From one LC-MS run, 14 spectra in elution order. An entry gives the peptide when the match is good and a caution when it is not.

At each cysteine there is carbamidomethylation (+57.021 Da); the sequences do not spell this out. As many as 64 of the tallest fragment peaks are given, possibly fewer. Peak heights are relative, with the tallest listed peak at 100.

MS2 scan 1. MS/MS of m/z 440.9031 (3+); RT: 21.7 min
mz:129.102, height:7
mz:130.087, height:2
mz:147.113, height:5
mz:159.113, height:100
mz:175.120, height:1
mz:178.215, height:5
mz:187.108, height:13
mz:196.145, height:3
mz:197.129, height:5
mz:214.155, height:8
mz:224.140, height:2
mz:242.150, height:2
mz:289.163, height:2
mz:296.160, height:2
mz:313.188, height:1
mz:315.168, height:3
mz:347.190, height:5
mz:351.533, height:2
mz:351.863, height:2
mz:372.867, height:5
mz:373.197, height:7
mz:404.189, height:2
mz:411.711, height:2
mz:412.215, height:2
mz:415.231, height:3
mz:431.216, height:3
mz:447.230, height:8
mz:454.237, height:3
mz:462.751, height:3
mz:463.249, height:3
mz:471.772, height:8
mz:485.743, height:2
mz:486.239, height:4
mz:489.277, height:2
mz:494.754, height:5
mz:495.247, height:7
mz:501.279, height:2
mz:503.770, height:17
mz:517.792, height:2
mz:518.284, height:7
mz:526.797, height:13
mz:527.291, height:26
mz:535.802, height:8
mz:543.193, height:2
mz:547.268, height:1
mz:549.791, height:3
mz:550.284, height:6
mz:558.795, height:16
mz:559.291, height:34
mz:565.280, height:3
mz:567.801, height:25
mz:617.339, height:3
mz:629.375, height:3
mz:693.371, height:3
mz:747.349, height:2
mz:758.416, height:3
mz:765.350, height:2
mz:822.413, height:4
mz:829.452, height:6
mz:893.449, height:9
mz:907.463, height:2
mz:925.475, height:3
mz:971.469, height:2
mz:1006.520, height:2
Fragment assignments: 147.113 y1, 565.280 y4, 693.371 y5, 347.190 y5^2, 822.413 y6, 411.711 y6^2, 893.449 y7, 447.230 y7^2, 503.770 y8^2, 567.801 y9^2, 617.339 y10^2, 187.108 b2, 315.168 b3, 129.102 y1-18, 130.087 y1-17, 501.279 y4-64, 547.268 y4-18, 629.375 y5-64, 758.416 y6-64, 829.452 y7-64, 415.231 y7-64^2, 471.772 y8-64^2, 535.802 y9-64^2, 558.795 y9-18^2, 559.291 y9-17^2, 159.113 a2, 214.155 int QL-28, 242.150 int QL, 313.188 int QLA, 412.215 y6^2+i
Best match: SVQLAEKRM(+15.99)DK, very strong, 99%

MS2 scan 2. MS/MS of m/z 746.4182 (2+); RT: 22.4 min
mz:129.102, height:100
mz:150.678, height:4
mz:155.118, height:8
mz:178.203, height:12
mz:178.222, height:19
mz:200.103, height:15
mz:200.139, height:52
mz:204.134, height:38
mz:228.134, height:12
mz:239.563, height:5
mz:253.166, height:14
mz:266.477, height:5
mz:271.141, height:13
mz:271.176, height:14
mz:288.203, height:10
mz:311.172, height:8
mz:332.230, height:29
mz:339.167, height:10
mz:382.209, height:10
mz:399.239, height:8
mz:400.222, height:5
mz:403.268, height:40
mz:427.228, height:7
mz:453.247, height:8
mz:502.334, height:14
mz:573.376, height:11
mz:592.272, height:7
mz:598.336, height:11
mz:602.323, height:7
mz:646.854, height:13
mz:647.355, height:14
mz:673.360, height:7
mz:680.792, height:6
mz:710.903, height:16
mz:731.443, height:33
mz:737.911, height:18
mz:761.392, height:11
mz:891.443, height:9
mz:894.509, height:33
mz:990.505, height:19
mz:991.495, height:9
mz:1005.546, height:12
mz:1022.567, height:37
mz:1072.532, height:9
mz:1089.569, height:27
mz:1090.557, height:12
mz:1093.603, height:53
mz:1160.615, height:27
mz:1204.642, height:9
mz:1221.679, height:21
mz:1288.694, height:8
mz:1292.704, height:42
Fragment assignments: 204.134 y2, 332.230 y3, 403.268 y4, 502.334 y5, 573.376 y6, 731.443 y8, 894.509 y9, 1022.567 y10, 1093.603 y11, 1221.679 y12, 1292.704 y13, 646.854 y13^2, 710.903 y14^2, 200.139 b2, 271.176 b3, 399.239 b4, 598.336 b6, 761.392 b7, 990.505 b10, 1089.569 b11, 1160.615 b12, 1288.694 b13, 673.360 b14^2, 129.102 y1-18, 1005.546 y10-17, 1204.642 y12-17, 602.323 y12-18^2, 253.166 b3-18, 382.209 b4-17, 453.247 b5-17, 1072.532 b11-17, 737.911 prec-17^2, 200.103 int AQ, 271.141 int AQA, 647.355 y13^2+i
Best match: AKAQAQYSAAVAKGK, very strong, 99%

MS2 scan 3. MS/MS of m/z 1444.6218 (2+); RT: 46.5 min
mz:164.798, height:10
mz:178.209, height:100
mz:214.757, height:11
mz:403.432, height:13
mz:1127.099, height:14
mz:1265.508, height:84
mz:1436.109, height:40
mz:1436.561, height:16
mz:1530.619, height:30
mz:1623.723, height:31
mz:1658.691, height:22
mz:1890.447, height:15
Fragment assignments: 1265.508 y11, 1530.619 y13, 1658.691 y14, 1623.723 b12, 1436.109 prec-17^2
Best match: GKQYWEYQFQHQPSQEECEGSSR, weak, 60%

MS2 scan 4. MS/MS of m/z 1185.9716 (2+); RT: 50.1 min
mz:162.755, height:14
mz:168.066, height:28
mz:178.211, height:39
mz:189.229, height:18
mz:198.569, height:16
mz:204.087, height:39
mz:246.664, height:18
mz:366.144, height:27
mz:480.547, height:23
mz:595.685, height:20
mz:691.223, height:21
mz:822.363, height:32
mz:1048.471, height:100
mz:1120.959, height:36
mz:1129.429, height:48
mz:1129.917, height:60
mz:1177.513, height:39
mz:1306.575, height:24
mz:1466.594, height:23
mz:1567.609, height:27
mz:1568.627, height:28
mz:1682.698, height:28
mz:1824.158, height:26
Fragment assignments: 822.363 y7, 1048.471 y9, 1177.513 y10, 1306.575 y11, 1466.594 y12, 1567.609 y13, 1129.429 y19^2
Best match: IPGTCCDTCEEPECSDITAR, strong, 90%

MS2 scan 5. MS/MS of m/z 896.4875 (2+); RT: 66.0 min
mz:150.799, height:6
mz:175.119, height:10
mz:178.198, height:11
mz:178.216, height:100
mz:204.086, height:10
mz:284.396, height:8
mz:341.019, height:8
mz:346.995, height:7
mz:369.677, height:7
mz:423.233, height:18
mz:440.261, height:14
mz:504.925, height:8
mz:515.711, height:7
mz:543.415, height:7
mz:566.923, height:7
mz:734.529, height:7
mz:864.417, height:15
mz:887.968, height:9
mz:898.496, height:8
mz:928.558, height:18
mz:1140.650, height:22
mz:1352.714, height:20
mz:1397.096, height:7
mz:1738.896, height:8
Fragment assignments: 175.119 y1, 440.261 y4, 928.558 y8, 1140.650 y10, 864.417 b8, 1352.714 b12, 423.233 y4-17, 887.968 prec-17^2
Best match: GVAMHRPDVYLLPPAR, strong, 90%

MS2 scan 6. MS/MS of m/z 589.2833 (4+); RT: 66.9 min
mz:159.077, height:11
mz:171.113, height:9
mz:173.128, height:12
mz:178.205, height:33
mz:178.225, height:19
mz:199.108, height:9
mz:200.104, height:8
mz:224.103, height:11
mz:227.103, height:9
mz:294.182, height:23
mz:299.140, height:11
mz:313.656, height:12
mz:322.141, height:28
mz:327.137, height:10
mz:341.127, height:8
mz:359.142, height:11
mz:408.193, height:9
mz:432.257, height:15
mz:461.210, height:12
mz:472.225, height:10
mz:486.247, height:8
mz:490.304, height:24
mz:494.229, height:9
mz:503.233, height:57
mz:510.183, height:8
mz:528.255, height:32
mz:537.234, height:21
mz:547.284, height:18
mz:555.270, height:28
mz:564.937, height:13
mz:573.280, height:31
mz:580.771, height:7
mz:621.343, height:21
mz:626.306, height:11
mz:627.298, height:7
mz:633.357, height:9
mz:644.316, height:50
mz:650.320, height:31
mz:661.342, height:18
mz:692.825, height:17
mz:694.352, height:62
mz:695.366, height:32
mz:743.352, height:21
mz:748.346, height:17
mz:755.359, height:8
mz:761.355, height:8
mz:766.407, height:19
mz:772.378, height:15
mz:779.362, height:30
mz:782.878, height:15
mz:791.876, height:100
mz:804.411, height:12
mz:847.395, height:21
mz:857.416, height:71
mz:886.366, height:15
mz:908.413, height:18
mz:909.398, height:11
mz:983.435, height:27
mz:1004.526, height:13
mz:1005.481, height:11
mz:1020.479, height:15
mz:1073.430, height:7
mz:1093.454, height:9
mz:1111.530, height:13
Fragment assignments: 294.182 y2, 490.304 y4, 621.343 y5, 983.435 y8, 1111.530 y9, 692.825 y11^2, 743.352 y12^2, 791.876 y13^2, 528.255 y13^3, 486.247 b4, 573.280 b5, 644.316 b6, 772.378 b7, 782.878 y13-18^2, 847.395 y14-17^2, 555.270 b5-18, 626.306 b6-18, 313.656 b6-18^2, 341.127 int PTC-18, 359.142 int PTC, 472.225 int PTCI
Best match: KNGWSAQPTCIKSCDMPVFK, very strong, 99%

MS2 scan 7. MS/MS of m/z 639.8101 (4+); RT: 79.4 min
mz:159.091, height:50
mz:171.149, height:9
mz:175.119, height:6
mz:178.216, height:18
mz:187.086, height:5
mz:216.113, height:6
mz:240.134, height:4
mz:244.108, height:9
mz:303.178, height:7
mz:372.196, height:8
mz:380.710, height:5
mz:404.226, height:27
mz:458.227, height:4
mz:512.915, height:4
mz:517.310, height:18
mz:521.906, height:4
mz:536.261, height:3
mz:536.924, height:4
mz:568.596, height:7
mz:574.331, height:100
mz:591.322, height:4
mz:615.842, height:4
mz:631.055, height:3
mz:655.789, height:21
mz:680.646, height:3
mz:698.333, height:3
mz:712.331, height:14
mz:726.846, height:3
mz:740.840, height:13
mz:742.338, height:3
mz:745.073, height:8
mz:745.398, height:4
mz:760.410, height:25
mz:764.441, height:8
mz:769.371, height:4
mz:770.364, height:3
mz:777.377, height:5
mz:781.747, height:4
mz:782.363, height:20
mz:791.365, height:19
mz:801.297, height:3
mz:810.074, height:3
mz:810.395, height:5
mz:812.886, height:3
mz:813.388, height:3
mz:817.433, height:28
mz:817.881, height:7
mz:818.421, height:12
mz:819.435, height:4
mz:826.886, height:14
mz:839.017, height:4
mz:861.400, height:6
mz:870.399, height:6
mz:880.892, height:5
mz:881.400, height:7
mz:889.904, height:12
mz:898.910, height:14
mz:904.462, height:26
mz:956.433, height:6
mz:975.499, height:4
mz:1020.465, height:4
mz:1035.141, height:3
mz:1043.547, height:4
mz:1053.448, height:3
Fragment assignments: 175.119 y1, 303.178 y2, 404.226 y3, 517.310 y4, 574.331 y5, 760.410 y6, 380.710 y6^2, 817.433 y7, 904.462 y8, 975.499 y9, 458.227 b4, 655.789 b11^2, 712.331 b12^2, 740.840 b13^2, 791.365 b14^2, 826.886 b15^2, 870.399 b16^2, 898.910 b17^2, 1020.465 b19^2, 680.646 b19^3, 372.196 y6-17^2, 240.134 b2-18, 782.363 b14-18^2, 817.881 b15-18^2, 861.400 b16-18^2, 889.904 b17-18^2, 216.113 int GW-28, 244.108 int GW, 159.091 Imm-W
Best match: KEAESFMRTDDIGTASGWGLTQR, very strong, 99%

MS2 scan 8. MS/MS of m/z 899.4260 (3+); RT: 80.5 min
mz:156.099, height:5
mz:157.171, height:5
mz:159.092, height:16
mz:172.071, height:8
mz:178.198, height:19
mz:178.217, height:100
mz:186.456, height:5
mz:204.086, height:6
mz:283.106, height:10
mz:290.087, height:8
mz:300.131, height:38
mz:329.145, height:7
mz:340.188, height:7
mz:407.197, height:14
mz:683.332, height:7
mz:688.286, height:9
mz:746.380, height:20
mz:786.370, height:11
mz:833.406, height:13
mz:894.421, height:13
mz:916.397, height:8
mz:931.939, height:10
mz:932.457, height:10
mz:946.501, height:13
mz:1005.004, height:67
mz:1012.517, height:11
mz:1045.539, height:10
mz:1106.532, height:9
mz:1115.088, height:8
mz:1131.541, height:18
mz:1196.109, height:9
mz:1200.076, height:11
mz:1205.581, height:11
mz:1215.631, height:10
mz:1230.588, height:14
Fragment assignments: 407.197 y3, 746.380 y6, 833.406 y7, 946.501 y8, 1045.539 y9, 1205.581 y10, 1005.004 y17^2, 172.071 b2, 300.131 b3, 283.106 b3-17, 340.188 int PEI, 159.092 Imm-W
Best match: NGQWSDPPKCLHACVISPEIMEK, strong, 90%

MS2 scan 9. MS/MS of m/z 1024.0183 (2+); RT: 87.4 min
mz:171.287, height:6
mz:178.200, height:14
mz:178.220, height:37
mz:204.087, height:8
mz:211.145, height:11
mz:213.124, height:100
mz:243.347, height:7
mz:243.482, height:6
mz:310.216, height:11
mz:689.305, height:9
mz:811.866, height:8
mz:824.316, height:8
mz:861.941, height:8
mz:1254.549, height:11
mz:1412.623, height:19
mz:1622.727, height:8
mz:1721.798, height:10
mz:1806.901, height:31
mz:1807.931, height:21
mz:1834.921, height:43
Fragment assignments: 213.124 y2, 689.305 b6, 1254.549 b12, 1412.623 b14, 1622.727 b16, 1721.798 b17, 1834.921 b18, 211.145 int PL
Best match: ARTAECPGPAQDASPLVLPP, strong, 90%

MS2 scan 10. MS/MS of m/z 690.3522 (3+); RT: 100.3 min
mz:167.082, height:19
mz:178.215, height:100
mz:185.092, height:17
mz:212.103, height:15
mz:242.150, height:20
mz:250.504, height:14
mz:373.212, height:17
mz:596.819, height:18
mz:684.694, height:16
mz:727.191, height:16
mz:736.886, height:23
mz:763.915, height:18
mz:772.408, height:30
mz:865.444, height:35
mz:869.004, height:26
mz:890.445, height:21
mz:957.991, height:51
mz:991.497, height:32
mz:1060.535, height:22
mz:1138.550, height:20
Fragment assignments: 1060.535 y9, 736.886 y13^2, 772.408 y14^2, 865.444 y15^2, 957.991 y18^2, 212.103 b3, 991.497 b11-18
Best match: GPGGAWAAEVISDARENIQK, strong, 90%

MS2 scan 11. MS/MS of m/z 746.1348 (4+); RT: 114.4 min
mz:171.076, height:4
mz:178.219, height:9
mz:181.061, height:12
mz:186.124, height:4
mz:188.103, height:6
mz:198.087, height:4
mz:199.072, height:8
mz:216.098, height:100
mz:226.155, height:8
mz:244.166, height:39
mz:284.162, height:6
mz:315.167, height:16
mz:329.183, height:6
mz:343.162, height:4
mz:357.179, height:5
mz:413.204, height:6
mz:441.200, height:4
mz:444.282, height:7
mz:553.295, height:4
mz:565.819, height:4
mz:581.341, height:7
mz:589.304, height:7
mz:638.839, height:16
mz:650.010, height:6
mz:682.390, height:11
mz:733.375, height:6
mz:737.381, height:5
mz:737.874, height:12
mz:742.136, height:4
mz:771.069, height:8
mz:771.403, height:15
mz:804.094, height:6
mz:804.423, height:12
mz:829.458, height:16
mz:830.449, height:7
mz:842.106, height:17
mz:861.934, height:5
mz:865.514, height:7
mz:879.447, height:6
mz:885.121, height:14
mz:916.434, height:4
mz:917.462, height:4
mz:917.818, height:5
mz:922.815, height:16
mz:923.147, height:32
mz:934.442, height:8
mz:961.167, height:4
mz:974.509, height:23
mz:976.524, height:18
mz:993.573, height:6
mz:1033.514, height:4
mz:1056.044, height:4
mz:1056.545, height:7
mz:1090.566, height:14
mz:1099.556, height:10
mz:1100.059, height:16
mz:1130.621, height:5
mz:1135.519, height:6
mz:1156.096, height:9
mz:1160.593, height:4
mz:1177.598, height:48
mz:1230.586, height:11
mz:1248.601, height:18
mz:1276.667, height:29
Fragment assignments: 553.295 y5, 865.514 y8, 993.573 y9, 565.819 y10^2, 804.423 y14^2, 861.934 y15^2, 974.509 y17^2, 650.010 y17^3, 1056.044 y18^2, 1099.556 y19^2, 733.375 y19^3, 1156.096 y20^2, 771.069 y20^3, 804.094 y21^3, 842.106 y22^3, 885.121 y23^3, 922.815 y24^3, 216.098 b2, 329.183 b3, 198.087 b2-18, 199.072 b2-17, 441.200 b4-17, 188.103 a2, 186.124 int KG, 226.155 int PK, 343.162 int ENV, 357.179 int NLE, 771.403 y20^3+i, 923.147 y24^3+i, 1056.545 y18^2+i, 1100.059 y19^2+i
Best match: TNLENVLSYPKDFACVHQALKGFTTK, very strong, 99%

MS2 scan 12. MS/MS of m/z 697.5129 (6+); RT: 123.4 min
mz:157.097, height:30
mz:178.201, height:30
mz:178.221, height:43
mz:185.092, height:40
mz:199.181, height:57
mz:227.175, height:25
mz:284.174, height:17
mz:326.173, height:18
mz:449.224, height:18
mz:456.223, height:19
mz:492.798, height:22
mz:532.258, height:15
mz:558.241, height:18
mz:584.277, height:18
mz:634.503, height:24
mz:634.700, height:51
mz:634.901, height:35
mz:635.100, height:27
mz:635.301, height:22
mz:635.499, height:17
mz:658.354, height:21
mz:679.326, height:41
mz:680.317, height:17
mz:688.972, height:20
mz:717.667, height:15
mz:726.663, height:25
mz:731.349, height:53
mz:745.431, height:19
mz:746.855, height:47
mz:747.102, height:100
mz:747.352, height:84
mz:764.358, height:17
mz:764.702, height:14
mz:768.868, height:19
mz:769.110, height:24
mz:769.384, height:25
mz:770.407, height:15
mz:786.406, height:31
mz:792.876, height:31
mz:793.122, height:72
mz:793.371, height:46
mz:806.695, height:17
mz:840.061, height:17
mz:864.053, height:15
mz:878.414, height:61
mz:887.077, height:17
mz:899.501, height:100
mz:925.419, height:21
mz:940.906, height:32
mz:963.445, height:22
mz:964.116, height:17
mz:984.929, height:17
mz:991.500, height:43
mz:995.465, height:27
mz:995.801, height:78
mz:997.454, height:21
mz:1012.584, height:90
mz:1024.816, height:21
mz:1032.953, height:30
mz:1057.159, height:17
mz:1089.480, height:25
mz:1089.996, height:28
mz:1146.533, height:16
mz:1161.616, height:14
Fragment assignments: 284.174 y2, 456.223 y4, 584.277 y5, 731.349 y6, 878.414 y7, 991.500 y8, 1161.616 y10, 806.695 y20^3, 887.077 y23^3, 925.419 y24^3, 995.465 y26^3, 227.175 b2, 745.431 b6, 899.501 b8, 1012.584 b9, 199.181 a2, 326.173 int PLD, 995.801 y26^3+i
Best match: LLQDKFPGIPSPLDAAVECHRGECQAEGILFFQGDHK, strong, 90%

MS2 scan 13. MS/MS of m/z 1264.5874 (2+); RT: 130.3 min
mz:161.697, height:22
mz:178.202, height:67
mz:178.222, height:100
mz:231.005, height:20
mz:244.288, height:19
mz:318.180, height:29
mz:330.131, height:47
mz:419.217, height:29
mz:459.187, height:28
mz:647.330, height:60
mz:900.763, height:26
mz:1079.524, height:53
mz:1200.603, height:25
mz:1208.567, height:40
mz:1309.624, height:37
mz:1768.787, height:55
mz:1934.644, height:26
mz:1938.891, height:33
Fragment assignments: 318.180 y3, 419.217 y4, 647.330 y6, 1079.524 y10, 1208.567 y11, 1309.624 y12, 1768.787 y16, 1938.891 y18, 330.131 b3, 459.187 b4-18
Best match: EEAFLGITDENTEGEFVDLTGNK, strong, 90%

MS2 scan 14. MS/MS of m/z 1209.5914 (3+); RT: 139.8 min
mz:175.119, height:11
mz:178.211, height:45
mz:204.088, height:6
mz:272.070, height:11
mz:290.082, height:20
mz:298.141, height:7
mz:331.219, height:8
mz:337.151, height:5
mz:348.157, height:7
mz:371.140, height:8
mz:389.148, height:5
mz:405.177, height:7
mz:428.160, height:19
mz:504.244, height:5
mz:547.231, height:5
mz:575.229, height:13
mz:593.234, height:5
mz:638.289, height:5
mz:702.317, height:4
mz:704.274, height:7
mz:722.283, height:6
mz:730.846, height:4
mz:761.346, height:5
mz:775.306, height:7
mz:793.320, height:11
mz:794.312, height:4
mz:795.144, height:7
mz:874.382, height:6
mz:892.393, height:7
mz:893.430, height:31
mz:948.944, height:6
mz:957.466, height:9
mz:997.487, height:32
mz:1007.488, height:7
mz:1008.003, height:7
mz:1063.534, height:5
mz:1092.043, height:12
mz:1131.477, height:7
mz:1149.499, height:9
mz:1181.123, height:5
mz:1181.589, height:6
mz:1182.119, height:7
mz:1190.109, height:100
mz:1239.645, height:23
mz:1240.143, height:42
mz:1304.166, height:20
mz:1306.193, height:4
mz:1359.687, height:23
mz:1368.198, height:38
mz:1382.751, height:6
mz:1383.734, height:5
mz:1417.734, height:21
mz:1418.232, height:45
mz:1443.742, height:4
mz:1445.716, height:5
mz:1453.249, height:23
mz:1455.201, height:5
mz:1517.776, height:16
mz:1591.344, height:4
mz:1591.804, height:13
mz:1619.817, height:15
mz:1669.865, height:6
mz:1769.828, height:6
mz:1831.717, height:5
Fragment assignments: 175.119 y1, 331.219 y2, 997.487 y7, 638.289 y9^2, 893.430 y15^2, 957.466 y16^2, 1063.534 y18^2, 1092.043 y19^2, 1190.109 y21^2, 1239.645 y22^2, 1304.166 y23^2, 1368.198 y24^2, 1417.734 y25^2, 1453.249 y26^2, 1517.776 y27^2, 1619.817 y29^2, 290.082 b2, 389.148 b3, 593.234 b5, 722.283 b6, 793.320 b7, 892.393 b8, 1149.499 b10, 948.944 y16-17^2, 1181.123 y21-18^2, 1181.589 y21-17^2, 1359.687 y24-17^2, 272.070 b2-18, 371.140 b3-18, 428.160 b4-18, 575.229 b5-18, 704.274 b6-18, 775.306 b7-18, 874.382 b8-18, 1131.477 b10-18, 348.157 int FEA, 405.177 int GFEA, 1240.143 y22^2+i, 1418.232 y25^2+i
Best match: ECVGFEAVQEVPVGLVQPASAALYDYYNPERR, very strong, 99%

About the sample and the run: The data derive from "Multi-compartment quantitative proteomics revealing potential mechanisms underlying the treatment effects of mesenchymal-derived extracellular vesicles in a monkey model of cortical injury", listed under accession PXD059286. Derived from Macaca mulatta. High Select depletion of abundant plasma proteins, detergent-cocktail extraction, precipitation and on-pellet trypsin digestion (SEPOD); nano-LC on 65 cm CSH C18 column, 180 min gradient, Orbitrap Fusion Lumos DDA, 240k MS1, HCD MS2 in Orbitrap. The sample: material: depleted plasma; health: cortical injury of primary motor cortex; time: 14 days after injury (before second infusion). The digestion used trypsin. Mass spectrometer: Orbitrap Fusion Lumos. Fragmentation method: HCD.